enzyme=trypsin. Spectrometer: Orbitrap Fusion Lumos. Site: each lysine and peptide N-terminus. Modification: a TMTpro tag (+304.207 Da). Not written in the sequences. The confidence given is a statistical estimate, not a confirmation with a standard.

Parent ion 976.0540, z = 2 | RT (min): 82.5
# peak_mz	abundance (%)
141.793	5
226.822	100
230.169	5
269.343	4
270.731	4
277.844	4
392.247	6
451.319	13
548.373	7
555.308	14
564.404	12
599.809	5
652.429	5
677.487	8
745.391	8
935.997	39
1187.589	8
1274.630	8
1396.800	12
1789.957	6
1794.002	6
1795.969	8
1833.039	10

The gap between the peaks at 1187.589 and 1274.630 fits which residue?
The observed gap, 87.041, agrees with the residue mass of serine (S), 87.032.

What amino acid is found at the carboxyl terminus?
K (lysine).

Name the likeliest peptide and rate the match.
1) SYPATSFESILK | 99%

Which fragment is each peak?
b1 392.247
y1 451.319
b2 555.308
y2 564.404
y3 677.487
b8 1187.589
b9 1274.630
y10 1396.800